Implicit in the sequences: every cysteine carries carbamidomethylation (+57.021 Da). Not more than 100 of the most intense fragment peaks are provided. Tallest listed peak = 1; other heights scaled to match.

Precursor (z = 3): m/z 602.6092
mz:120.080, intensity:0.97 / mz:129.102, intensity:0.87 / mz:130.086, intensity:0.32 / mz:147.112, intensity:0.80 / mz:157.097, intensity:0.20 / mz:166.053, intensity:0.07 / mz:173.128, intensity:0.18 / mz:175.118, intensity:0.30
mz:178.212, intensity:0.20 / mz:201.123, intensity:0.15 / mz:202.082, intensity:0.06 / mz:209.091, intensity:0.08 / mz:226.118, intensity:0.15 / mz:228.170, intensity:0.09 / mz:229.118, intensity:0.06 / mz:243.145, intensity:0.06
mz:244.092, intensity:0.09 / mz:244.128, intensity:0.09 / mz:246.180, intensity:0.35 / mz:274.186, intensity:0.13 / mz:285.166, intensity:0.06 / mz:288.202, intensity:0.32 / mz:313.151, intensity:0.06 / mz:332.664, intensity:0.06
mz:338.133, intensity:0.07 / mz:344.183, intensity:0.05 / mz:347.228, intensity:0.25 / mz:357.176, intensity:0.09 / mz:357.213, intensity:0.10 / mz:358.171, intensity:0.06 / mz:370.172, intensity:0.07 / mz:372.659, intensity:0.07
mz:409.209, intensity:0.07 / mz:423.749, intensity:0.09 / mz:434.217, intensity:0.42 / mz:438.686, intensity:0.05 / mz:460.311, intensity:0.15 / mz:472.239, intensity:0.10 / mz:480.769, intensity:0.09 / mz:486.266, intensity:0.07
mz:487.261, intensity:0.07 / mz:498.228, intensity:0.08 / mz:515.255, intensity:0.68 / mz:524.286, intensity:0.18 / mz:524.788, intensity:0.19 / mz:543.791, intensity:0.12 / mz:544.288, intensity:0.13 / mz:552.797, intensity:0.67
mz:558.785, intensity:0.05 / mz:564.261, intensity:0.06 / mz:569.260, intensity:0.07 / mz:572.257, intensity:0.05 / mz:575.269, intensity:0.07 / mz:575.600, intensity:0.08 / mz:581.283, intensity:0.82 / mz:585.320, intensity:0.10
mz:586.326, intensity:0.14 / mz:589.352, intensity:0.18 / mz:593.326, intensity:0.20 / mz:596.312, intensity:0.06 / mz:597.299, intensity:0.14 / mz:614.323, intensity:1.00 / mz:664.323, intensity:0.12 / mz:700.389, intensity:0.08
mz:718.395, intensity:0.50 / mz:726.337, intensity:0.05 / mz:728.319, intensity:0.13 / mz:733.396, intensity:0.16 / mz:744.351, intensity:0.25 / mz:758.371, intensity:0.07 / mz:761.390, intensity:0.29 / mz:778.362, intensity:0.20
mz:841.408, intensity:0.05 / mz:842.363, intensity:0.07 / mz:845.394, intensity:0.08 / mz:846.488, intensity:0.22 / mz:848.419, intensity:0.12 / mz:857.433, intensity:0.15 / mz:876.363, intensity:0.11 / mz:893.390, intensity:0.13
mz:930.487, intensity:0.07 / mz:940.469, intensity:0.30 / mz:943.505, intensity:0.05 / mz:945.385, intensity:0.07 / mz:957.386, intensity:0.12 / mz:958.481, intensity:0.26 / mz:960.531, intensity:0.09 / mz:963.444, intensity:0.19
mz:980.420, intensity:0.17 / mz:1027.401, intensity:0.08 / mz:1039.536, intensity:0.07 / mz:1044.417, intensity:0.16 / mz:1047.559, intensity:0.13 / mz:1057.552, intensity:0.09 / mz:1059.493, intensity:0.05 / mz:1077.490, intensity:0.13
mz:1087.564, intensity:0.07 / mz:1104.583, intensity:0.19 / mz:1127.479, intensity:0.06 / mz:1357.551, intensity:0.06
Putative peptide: GT[+79.9663]VIAVGS[+79.9663]NKEEITVK via the M+1 peak, high
PTMs: phosphorylation on T2 and phosphorylation on S8; Theoretical neutral mass: 1803.8421 Da
Fragment ions: y(1)-H2O (129.102), y(1) (147.112), y(6) (718.395), y(2) (246.180), y(1)-NH3 (130.086), y(3) (347.228), y(7) (846.488), y(11)-H3PO4++ (593.326), y(5) (589.352), y(4) (460.311), y(10)-H3PO4++ isotope (544.288), y(10)-H3PO4++ (543.791), y(8)++ (480.769), y(7)++ (423.749), y(8) (960.531), y(2)-H2O (228.170), y(6)-H2O (700.389), y(8)-NH3 (943.505)

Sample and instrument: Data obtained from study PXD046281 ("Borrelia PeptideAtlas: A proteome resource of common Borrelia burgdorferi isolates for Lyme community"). Sample source (organism): Borreliella burgdorferi. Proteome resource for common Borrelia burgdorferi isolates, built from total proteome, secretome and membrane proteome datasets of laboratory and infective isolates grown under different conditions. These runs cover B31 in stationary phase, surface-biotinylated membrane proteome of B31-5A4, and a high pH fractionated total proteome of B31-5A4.